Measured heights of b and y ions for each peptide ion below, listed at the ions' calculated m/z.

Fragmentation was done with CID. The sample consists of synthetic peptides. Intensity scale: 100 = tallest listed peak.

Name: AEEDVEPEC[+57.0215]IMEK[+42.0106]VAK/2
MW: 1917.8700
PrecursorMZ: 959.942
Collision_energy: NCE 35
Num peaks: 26
330.130 2 b3
445.157 4 b4
487.324 2 y4
544.225 8 b5
616.366 2 y5
623.812 3 y10^2+
673.268 18 b6
747.407 6 y6
795.381 2 y13^2+
801.837 1 b13^2+
860.491 6 y7
886.890 2 b15^2+
899.363 2 b8
1020.522 4 y8
1059.394 2 b9
1149.564 2 y9
1172.478 2 b10
1246.617 100 y10
1303.518 2 b11
1375.660 32 y11
1432.561 1 b12
1474.728 3 y12
1589.755 2 y13
1602.666 2 b13
1701.735 3 b14
1772.772 1 b15

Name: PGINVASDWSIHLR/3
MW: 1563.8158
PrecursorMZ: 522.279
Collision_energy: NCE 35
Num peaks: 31
155.081 8 b2
175.119 12 y1
213.135 12 y3^2+
268.166 9 b3
269.677 9 y4^2+
288.203 25 y2
313.193 12 y5^2+
382.208 17 b4
406.232 100 y6^2+
425.262 81 y3
463.746 19 y7^2+
481.277 38 b5
507.262 55 y8^2+
538.346 46 y4
542.780 72 y9^2+
552.314 14 b6
592.315 35 y10^2+
625.378 78 y5
639.346 25 b7
649.336 43 y11^2+
695.859 10 b13^2+
705.878 30 y12^2+
734.389 64 y13^2+
754.373 62 b8
811.457 20 y6
926.484 8 y7
940.452 3 b9
1013.516 13 y8
1027.484 4 b10
1084.553 12 y9
1140.568 2 b11

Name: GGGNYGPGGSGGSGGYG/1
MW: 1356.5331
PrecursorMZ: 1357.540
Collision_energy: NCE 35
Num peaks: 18
554.221 3 y7
641.253 3 y8
698.274 5 y9
717.295 2 b9
755.295 3 y10
804.327 3 b10
852.348 78 y11
861.349 2 b11
909.370 100 y12
918.370 3 b12
1005.402 9 b13
1062.424 6 b14
1072.433 35 y13
1119.445 6 b15
1186.476 9 y14
1243.497 20 y15
1282.508 35 b16
1300.519 1 y16

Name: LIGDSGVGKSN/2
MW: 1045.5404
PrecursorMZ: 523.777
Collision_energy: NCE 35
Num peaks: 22
220.093 2 y2
227.175 26 b2
284.197 3 b3
348.188 3 y3
399.224 12 b4
405.209 20 y4
410.693 1 y9^2+
414.235 2 b9^2+
457.751 6 b10^2+
467.235 6 y10^2+
486.256 6 b5
504.278 5 y5
543.277 2 b6
561.299 10 y6
642.346 10 b7
648.331 19 y7
699.367 2 b8
763.358 5 y8
820.380 100 y9
827.462 8 b9
914.494 6 b10
933.464 3 y10

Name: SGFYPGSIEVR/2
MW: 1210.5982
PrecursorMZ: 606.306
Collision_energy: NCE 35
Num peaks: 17
274.187 3 y2
292.129 22 b3
379.214 7 y7^2+
403.230 4 y3
455.193 27 b4
460.745 23 y8^2+
516.314 3 y4
534.280 6 y9^2+
552.245 3 b5
562.790 2 y10^2+
660.367 6 y6
696.299 1 b7
757.420 100 y7
809.383 2 b8
920.484 14 y8
938.425 2 b9
1037.494 2 b10

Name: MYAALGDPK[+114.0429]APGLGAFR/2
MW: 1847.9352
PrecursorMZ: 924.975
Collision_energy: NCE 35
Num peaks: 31
295.111 1 b2
366.148 8 b3
393.224 1 y3
437.185 6 b4
450.246 6 y4
531.258 1 b9^2+
550.269 8 b5
563.330 2 y5
564.320 26 y10^2+
607.291 3 b6
620.352 2 y6
621.833 1 y11^2+
650.344 2 y12^2+
706.886 5 y13^2+
717.404 66 y7
722.318 23 b7
742.404 8 y14^2+
777.923 7 y15^2+
788.441 21 y8
837.919 2 b16^2+
859.455 2 y16^2+
1030.579 3 y9
1061.508 8 b9
1127.632 100 y10
1132.546 20 b10
1242.659 11 y11
1299.680 35 y12
1399.704 3 b13
1412.765 7 y13
1483.802 2 y14
1674.831 2 b16

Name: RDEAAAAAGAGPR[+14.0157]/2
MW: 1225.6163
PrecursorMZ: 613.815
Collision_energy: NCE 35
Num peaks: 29
189.135 7 y1
271.656 2 y6^2+
272.135 47 b2
286.187 7 y2
307.174 2 y7^2+
343.209 9 y3
378.685 5 b8^2+
401.178 45 b3
407.196 11 b9^2+
413.730 3 y10^2+
414.246 4 y4
442.715 5 b10^2+
471.267 17 y5
472.215 17 b4
478.251 4 y11^2+
535.765 17 y12^2+
542.305 16 y6
543.252 38 b5
684.379 24 y8
685.326 17 b7
755.416 22 y9
756.363 28 b8
813.385 19 b9
826.453 100 y10
884.422 48 b10
941.444 65 b11
955.496 83 y11
1038.496 23 b12
1070.522 34 y12

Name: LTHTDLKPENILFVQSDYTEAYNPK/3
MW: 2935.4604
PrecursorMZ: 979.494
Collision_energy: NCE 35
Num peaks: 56
341.182 7 b6^2+
352.198 2 b3
358.208 9 y3
411.703 2 y7^2+
453.246 1 b4
453.756 3 b8^2+
518.277 1 b9^2+
521.272 6 y4
568.273 8 b5
575.299 2 b10^2+
592.309 11 y5
594.264 1 y10^2+
631.841 6 b11^2+
658.294 4 y11^2+
681.357 15 b6
688.383 19 b12^2+
707.828 4 y12^2+
721.352 10 y6
761.917 23 b13^2+
781.362 5 y13^2+
809.452 7 b7
811.451 53 b14^2+
822.399 20 y7
837.904 3 y14^2+
875.480 25 b15^2+
894.446 10 y15^2+
906.504 7 b8
918.996 18 b16^2+
951.468 11 y16^2+
985.463 7 y8
1035.547 4 b9
1058.042 29 b18^2+
1064.515 5 y18^2+
1100.490 29 y9
1108.565 15 b19^2+
1128.563 4 y19^2+
1149.590 5 b10
1173.087 18 b20^2+
1185.105 8 y20^2+
1187.521 47 y10
1208.605 23 b21^2+
1242.618 4 y21^2+
1262.674 8 b11
1290.137 100 b22^2+
1293.142 9 y22^2+
1315.580 34 y11
1347.158 72 b23^2+
1361.672 3 y23^2+
1375.758 7 b12
1395.685 2 b24^2+
1412.195 2 y24^2+
1414.649 20 y12
1522.826 6 b13
1561.717 11 y13
1621.895 6 b14
1674.801 3 y14

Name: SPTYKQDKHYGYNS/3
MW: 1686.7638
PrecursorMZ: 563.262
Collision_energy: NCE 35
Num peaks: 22
185.092 7 b2
220.093 2 y2
410.695 1 b7^2+
434.701 14 y7^2+
440.178 1 y4
449.203 1 b4
474.743 4 b8^2+
492.215 2 y8^2+
543.272 18 b9^2+
577.298 1 b5
603.241 4 y5
620.291 4 y10^2+
624.804 14 b10^2+
653.315 7 b11^2+
701.823 11 y11^2+
734.846 69 b12^2+
740.300 4 y6
752.347 17 y12^2+
791.868 100 b13^2+
800.873 10 y13^2+
820.384 13 b7
948.479 2 b8

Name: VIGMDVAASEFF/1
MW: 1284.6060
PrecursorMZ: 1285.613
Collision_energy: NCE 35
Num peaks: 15
442.197 2 y3
516.249 4 b5
529.229 1 y4
600.266 1 y5
615.317 6 b6
671.304 4 y6
686.354 12 b7
757.391 24 b8
770.372 5 y7
844.423 10 b9
885.399 1 y8
973.466 59 b10
1016.439 7 y9
1073.461 13 y10
1120.534 100 b11

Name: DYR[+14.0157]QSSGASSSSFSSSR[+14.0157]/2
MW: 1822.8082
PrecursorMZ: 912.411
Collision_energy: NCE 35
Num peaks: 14
771.363 1 y7
773.366 1 y15^2+
808.358 1 b7
854.898 100 y16^2+
858.395 4 y8
879.396 5 b8
945.427 2 y9
1016.464 2 y10
1073.486 2 y11
1160.518 3 y12
1247.550 4 y13
1375.608 4 y14
1461.624 1 b14
1635.688 1 b16